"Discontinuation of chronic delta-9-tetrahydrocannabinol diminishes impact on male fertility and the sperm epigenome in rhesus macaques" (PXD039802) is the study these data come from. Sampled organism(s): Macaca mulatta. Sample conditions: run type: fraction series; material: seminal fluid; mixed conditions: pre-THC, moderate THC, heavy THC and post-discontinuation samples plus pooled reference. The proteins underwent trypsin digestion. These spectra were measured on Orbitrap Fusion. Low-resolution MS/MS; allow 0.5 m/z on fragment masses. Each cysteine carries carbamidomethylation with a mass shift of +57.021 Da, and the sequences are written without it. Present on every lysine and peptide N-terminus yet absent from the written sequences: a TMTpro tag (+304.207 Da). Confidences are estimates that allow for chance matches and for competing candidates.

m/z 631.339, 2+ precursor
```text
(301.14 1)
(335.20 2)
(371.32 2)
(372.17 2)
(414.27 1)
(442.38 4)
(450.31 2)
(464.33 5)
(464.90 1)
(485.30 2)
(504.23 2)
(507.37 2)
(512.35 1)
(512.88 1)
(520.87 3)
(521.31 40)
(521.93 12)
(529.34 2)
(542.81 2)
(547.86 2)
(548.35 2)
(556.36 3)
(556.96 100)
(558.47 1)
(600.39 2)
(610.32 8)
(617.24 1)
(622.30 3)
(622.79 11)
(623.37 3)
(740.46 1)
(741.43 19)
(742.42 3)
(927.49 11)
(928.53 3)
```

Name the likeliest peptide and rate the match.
{"HSVLWNAM": "99%"}

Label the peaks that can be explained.
371.32,b4++
442.38,b1
464.33,b5++
521.31,y4
529.34,b2
556.96,b7++
600.39,a3
610.32,b3-H2O
622.30,p-H2O++
741.43,b4
742.42,b4 M+1
927.49,b5
928.53,b5 M+1